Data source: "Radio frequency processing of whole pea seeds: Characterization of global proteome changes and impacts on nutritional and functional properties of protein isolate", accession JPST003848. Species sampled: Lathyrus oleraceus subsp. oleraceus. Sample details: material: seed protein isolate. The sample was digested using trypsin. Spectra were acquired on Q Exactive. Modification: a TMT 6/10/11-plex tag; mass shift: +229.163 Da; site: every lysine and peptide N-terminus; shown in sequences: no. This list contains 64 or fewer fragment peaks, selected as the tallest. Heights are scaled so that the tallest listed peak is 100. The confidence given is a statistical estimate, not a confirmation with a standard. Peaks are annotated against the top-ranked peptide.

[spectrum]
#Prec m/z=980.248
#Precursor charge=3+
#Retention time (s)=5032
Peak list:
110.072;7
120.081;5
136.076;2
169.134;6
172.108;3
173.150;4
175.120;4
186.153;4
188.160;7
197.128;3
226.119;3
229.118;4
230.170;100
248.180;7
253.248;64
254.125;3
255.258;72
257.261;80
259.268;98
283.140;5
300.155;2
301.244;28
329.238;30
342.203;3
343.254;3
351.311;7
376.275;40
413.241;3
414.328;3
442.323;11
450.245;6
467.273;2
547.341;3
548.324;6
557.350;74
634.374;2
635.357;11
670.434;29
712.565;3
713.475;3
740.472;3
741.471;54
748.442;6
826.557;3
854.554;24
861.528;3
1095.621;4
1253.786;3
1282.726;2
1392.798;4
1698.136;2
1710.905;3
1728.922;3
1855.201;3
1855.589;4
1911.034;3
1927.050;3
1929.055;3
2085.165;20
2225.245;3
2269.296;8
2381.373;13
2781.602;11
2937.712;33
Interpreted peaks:
y1 +K	376.275
y3 +GN[+0.9840]	548.324
y4 +S	635.357
y5 +L	748.442
y6 +L	861.528
y8 +SF	1095.621
y17	2085.165
y19 +AI	2269.296
b1 +V	329.238
b2 +L	442.323
b3 +D	557.350
b4 +L	670.434
b5 +A	741.471
b6 +I	854.554
a1	301.244
a2	414.328
a5	713.475
a6	826.557
internal PGQ	283.140
internal DLA	300.155
internal LDL	342.203
internal LDLA	413.241
internal PVNR	467.273
imm. F	120.081
intact tag	230.170
Peptide call: VLDLAIPVNRPGQLQSFLLSGN[+0.9840]K, probability 0.98
PTMs: deamidation on N22
Molecular formula: C128[13C]8H226N32[15N]2O37
Calculated monoisotopic mass: 2937.7057 Da
Intensity explained: 49%
Cleavages seen: 12 of 22
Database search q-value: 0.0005
Protein match: Cupin type-1 domain-containing protein (KIW84_055579, A0A9D5AFY5)
Protein positions: 84-106
Protein's organism: Pisum sativum
Observed mass: 2937.722 Da
Order not shown by the fragments: P7-Q15, S16-F17, G21-N22